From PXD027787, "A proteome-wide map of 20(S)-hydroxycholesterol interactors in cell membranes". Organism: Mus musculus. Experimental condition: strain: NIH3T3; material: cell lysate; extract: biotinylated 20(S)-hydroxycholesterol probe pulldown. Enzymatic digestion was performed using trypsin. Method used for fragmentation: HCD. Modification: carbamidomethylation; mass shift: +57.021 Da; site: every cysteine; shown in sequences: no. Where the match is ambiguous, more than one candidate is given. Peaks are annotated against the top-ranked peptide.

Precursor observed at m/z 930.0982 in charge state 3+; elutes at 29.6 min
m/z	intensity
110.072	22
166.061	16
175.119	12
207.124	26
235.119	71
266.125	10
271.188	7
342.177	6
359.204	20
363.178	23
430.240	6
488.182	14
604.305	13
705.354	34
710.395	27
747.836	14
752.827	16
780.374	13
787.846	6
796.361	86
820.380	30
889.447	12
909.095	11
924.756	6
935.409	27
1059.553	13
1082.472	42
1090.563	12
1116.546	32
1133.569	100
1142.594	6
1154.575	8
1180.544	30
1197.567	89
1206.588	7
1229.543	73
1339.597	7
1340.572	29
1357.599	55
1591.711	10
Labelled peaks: 175.119 y1 | 359.204 y3 | 430.240 y4 | 604.305 y6 | 705.354 y7 | 820.380 y8 | 935.409 y9 | 1082.472 y10 | 1229.543 y11 | 1357.599 y12 | 747.836 y13++ | 1591.711 y14 | 796.361 y14++ | 710.395 b6 | 1197.567 b11 | 780.374 b14++ | 342.177 y3-NH3 | 1339.597 y12-H2O | 1340.572 y12-NH3 | 787.846 y14-NH3++ | 1133.569 b11-CH4SO | 1180.544 b11-NH3 | 271.188 a2 | 207.124 internal-PH-CO | 235.119 internal-PH | 266.125 internal-HQ | 363.178 internal-PHQ | 488.182 internal-PGM(+15.99)AD | 110.072 Imm-H
Assignment: (+43.01)-RVPVSQPGM(+15.99)ADPHQFFDDTSSAPSR (moderate)
Precursor neutral mass: 2787.273 Da